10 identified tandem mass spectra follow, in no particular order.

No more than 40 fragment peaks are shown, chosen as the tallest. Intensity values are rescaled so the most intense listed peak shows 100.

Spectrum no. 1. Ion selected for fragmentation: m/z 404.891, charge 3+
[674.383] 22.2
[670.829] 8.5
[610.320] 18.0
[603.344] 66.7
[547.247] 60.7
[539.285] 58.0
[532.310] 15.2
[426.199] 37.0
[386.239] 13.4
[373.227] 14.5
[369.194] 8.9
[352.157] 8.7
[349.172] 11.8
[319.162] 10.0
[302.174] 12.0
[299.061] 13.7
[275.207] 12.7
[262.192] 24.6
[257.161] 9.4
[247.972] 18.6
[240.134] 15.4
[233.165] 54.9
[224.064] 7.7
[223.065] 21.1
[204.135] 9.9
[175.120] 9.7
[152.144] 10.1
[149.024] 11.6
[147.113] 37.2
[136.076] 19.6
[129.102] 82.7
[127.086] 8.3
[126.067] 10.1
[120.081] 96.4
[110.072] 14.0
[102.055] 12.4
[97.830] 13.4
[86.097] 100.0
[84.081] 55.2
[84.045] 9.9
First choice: [-17.0265]-QKADLAAEQKK
Confidence in the match: almost certain, 99%
Chemical formula: C52H89N15O18 | Share of listed intensity explained: 55%
Peak labels: a1 (84.045); K-17 immonium (84.081); L/I immonium (86.097); E immonium (102.055); y1-18 (129.102); y1 (147.113); b2 (240.134); QK internal (257.161); y2 (275.207); y5^2 (302.174); y3-17 (386.239); b4 (426.199); y4 (532.310); b5 (539.285); y5 (603.344); b6 (610.320); y6 (674.383)

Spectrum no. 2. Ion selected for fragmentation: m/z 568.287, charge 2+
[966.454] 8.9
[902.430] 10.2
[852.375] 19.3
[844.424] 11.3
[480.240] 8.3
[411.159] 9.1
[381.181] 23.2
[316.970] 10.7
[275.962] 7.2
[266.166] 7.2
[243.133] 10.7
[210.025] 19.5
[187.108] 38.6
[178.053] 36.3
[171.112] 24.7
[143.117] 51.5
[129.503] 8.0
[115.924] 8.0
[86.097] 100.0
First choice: GIIENEVSM[+15.9949]K
Confidence in the match: highly likely, 90%
Chemical formula: C47H82N12O18S | Share of listed intensity explained: 67% | Protein's organism: Flavobacterium johnsoniae
Peak labels: L/I immonium (86.097); a2 (143.117); b2 (171.112); VS internal (187.108); IE internal (243.133); y3 (381.181); y4 (480.240); y7 (852.375)

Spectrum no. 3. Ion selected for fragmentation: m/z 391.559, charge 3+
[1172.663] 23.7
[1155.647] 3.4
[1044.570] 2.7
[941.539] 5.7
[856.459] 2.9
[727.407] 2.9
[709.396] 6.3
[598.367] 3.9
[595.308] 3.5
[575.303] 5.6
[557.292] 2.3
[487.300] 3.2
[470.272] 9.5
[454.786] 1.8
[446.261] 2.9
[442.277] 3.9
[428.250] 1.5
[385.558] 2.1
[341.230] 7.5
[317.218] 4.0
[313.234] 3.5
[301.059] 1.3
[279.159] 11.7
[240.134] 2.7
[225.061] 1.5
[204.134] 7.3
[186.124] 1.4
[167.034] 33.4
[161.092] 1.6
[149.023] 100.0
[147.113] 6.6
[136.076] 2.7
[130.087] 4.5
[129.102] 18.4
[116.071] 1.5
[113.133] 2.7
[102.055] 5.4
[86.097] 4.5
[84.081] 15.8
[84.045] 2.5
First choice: RAIEKEELGK
Confidence in the match: almost certain, 99%
Chemical formula: C50H89N15O17 | Share of listed intensity explained: 45%
Peak labels: E-18 immonium (84.045); K-17 immonium (84.081); L/I immonium (86.097); E immonium (102.055); y1-18 (129.102); y1-17 (130.087); y1 (147.113); y2-18 (186.124); y2 (204.134); a3 (313.234); y3 (317.218); b3 (341.230); parent-18^3 (385.558); y4-18 (428.250); a4 (442.277); y4 (446.261); b4 (470.272); y5-18 (557.292); y5 (575.303); b5 (598.367); b6-18 (709.396); b6 (727.407); b7 (856.459); parent (1172.663)

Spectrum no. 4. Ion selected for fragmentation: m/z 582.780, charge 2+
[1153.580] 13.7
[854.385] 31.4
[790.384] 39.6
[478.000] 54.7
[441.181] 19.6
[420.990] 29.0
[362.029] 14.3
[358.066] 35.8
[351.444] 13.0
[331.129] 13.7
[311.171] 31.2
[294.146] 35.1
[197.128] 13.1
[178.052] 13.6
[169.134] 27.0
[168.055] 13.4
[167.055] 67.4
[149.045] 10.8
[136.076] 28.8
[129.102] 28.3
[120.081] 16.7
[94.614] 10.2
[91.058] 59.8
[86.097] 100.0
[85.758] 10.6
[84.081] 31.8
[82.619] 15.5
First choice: NPVWNLM[+15.9949]M[+15.9949]K
Confidence in the match: highly likely, 90%
Chemical formula: C51H81N13O14S2 | Share of listed intensity explained: 36%
Peak labels: K-17 immonium (84.081); L/I immonium (86.097); y1-18 (129.102); y2 (294.146); b3 (311.171); y3 (441.181); y6 (854.385)

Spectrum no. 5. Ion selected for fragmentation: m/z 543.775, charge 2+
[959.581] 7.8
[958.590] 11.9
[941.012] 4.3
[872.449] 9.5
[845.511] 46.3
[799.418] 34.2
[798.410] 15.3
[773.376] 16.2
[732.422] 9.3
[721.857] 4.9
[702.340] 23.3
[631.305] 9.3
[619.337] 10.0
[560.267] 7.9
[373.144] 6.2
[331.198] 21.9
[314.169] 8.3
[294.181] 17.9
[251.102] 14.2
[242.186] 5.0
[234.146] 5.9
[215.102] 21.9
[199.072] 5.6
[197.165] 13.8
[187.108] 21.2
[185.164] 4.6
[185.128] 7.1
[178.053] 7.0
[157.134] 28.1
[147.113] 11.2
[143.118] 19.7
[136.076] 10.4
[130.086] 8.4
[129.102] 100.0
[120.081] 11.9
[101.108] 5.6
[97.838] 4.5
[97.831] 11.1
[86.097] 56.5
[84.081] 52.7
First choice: DVVAAAGGDPSK
Confidence in the match: almost certain, 99%
Chemical formula: C45H75N13O18 | Share of listed intensity explained: 47% | Protein's organism: Flavobacterium johnsoniae
Peak labels: K-17 immonium (84.081); K immonium (101.108); y1-18 (129.102); y1-17 (130.086); y1 (147.113); a2 (187.108); b2 (215.102); y2 (234.146); b3 (314.169); y3 (331.198); y6 (560.267); y7 (631.305); y8 (702.340); y9 (773.376); y10 (872.449)

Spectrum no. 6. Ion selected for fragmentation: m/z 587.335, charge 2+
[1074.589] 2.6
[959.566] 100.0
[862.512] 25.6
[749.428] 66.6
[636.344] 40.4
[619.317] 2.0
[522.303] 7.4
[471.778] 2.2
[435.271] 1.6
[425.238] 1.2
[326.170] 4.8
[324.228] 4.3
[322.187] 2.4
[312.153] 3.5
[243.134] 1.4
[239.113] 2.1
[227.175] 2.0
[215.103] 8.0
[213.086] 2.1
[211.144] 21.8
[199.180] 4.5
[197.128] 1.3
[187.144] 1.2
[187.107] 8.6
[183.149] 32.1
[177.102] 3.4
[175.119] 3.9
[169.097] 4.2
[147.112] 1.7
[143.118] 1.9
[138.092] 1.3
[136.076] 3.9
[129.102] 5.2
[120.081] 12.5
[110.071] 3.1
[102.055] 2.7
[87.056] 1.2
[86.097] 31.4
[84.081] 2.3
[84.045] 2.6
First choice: VDPLLNSLFR
Confidence in the match: almost certain, 99%
Chemical formula: C54H88N14O15 | Share of listed intensity explained: 91%
Peak labels: L/I immonium (86.097); N immonium (87.056); F immonium (120.081); y1 (175.119); PL-28 internal (183.149); a2 (187.107); LL-28 internal (199.180); PL internal (211.144); DP internal (213.086); b2 (215.103); LL internal (227.175); b3 (312.153); y2 (322.187); PLL internal (324.228); DPL internal (326.170); b4 (425.238); y3 (435.271); y8-17^2 (471.778); y4 (522.303); y5-17 (619.317); y5 (636.344); y6 (749.428); y7 (862.512); y8 (959.566); y9 (1074.589)

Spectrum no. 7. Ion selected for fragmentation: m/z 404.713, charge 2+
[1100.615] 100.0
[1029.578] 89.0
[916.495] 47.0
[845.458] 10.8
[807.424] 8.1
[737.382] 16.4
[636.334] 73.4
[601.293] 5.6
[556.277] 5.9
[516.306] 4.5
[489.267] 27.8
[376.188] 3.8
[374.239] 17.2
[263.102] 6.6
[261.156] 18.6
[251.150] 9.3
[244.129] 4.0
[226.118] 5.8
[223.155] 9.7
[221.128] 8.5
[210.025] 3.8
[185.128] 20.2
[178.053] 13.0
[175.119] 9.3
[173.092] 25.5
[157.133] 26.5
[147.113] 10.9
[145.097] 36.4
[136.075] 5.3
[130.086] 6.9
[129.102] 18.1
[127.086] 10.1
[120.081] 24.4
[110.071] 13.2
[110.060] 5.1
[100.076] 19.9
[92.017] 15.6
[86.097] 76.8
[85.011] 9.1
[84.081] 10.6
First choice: ATFDLNK
Confidence in the match: almost certain, 99%
Chemical formula: C36H57N9O12 | Share of listed intensity explained: 45%
Peak labels: K-17 immonium (84.081); L/I immonium (86.097); F immonium (120.081); y1-18 (129.102); y1-17 (130.086); a2 (145.097); y1 (147.113); b2 (173.092); y2-17 (244.129); y2 (261.156); FD internal (263.102); y3 (374.239); FDL internal (376.188); y4 (489.267); y5 (636.334); y6 (737.382)

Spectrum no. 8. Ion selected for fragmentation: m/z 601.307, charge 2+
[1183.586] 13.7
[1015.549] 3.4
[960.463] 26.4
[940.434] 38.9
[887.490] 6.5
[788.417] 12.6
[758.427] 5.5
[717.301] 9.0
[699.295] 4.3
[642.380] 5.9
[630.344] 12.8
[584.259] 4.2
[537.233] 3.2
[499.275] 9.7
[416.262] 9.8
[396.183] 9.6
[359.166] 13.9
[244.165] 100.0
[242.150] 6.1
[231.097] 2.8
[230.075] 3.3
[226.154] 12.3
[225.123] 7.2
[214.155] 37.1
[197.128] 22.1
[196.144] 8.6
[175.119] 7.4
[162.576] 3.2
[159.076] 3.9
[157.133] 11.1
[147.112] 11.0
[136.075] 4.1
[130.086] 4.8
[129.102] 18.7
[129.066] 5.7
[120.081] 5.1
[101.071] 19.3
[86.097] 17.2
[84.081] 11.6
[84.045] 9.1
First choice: QIGDGTGTLDPK
Confidence in the match: highly likely, 90%
Chemical formula: C50H84N14O20 | Share of listed intensity explained: 69%
Peak labels: Q-17 immonium (84.045); K-17 immonium (84.081); L/I immonium (86.097); a1 (101.071); y1-18 (129.102); y1-17 (130.086); y1 (147.112); GT internal (159.076); a2 (214.155); b2-17 (225.123); y2-18 (226.154); GDG internal (230.075); b2 (242.150); y2 (244.165); b4-18 (396.183); y6 (630.344); y8 (788.417); b10-18 (940.434); y10 (960.463)

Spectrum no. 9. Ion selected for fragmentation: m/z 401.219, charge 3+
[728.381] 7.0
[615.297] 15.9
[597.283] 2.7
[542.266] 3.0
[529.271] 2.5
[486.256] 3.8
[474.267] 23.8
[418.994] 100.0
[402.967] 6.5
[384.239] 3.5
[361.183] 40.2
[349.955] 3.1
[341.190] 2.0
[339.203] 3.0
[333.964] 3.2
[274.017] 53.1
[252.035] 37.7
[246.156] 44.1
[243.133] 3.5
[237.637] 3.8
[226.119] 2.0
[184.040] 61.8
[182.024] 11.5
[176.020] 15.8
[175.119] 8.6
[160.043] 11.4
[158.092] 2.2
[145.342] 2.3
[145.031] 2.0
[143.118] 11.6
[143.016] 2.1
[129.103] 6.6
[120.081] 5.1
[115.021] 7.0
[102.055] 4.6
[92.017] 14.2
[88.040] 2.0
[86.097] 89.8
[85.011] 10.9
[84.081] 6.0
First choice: DKIEEIIDAR
Confidence in the match: almost certain, 99%
Chemical formula: C51H88N14O19 | Share of listed intensity explained: 41%
Peak labels: K-17 immonium (84.081); L/I immonium (86.097); a1 (88.040); E immonium (102.055); y1-17 (158.092); y1 (175.119); b2-18 (226.119); y4^2 (237.637); y2 (246.156); b3-18 (339.203); y3 (361.183); y4 (474.267); b4 (486.256); b5-18 (597.283); b5 (615.297); b6 (728.381)

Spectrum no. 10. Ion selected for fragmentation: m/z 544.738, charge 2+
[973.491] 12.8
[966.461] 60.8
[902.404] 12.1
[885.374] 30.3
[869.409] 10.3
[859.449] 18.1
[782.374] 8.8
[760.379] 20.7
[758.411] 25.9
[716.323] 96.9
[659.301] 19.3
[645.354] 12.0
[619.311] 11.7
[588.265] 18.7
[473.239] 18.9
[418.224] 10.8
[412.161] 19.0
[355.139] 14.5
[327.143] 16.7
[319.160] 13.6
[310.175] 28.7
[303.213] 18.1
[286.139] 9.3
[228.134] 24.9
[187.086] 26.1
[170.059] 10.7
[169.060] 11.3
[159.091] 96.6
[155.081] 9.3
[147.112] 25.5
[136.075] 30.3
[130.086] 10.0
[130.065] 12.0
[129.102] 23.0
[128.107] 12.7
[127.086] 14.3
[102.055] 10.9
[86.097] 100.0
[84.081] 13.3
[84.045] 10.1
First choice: EGWGADYYK
Confidence in the match: almost certain, 99%
Chemical formula: C51H65N11O16 | Share of listed intensity explained: 52% | Protein's organism: Flavobacterium johnsoniae
Peak labels: E-18 immonium (84.045); K-17 immonium (84.081); a1 (102.055); y1-18 (129.102); y1-17 (130.086); Y immonium (136.075); y1 (147.112); W immonium (159.091); b2-18 (169.060); y2 (310.175); b3-18 (355.139); b4-18 (412.161); y3 (473.239); y4 (588.265); y5 (659.301); y6 (716.323); y7-17 (885.374); y7 (902.404)

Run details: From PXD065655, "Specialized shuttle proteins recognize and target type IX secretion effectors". The sample material stems from Flavobacterium johnsoniae. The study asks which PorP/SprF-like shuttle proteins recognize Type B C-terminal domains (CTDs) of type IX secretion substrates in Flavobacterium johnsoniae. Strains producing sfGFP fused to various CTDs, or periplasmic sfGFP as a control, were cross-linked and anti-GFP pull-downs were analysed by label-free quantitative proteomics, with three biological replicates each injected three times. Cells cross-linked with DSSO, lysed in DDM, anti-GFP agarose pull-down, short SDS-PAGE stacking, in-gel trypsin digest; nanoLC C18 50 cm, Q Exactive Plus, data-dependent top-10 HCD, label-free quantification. The enzyme used for digestion was trypsin. MS instrument: Q Exactive Plus. Processing: isotope clusters collapsed and converted to charge 1; other peaks left as measured.